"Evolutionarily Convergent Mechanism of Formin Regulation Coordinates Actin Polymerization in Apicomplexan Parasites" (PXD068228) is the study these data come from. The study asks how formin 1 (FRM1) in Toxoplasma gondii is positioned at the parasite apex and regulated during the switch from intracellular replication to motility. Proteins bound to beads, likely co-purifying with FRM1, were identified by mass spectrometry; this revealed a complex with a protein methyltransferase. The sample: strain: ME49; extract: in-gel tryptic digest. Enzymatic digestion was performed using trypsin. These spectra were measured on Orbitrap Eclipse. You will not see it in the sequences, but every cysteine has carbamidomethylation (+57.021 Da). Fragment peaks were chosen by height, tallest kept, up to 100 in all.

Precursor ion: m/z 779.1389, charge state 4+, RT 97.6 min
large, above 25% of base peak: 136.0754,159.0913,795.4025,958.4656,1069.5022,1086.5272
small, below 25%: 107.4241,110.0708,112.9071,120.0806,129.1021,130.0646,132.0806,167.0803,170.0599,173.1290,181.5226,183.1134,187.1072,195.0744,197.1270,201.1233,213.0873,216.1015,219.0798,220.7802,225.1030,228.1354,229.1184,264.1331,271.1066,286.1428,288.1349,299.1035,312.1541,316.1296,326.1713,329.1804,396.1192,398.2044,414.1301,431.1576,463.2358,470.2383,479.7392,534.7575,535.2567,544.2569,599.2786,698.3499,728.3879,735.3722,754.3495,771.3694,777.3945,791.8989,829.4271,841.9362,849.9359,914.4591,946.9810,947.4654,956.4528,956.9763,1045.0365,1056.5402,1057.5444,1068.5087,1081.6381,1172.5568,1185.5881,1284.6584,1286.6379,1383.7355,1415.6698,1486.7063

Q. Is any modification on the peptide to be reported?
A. Nope.

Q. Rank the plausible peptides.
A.
1. WEDIGGLTEVKEELVETVQYPVEHGEK 0.99

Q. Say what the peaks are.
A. 110.0708: imm(H), 129.1021: y1-H2O, 136.0754: imm(Y), 159.0913: imm(W), 173.1290: TV-CO internal, 183.1134: TV-H2O internal, 197.1270: PV internal, 201.1233: TV internal, 228.1354: VQ internal, 229.1184: DI internal, 286.1428: DIG internal, 288.1349: a2, 316.1296: b2, 326.1713: PVE internal, 329.1804: TVQ internal, 398.2044: y7 2+, 431.1576: b3, 470.2383: y4, 479.7392: y8 2+, 534.7575: y9-H2O 2+, 535.2567: y9-NH3 2+, 599.2786: y5, 698.3499: y6, 771.3694: b7, 777.3945: y7-H2O, 791.8989: b14-NH3 2+, 795.4025: y7, 849.9359: b15 2+, 914.4591: b16 2+, 956.4528: b17-NH3 2+, 958.4656: y8, 1068.5087: y9-H2O, 1069.5022: y9-NH3, 1086.5272: y9, 1185.5881: y10, 1286.6379: y11, 1415.6698: y12, 1486.7063: b13

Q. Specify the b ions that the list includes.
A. b2, b3, b7, b13, b15 and b16.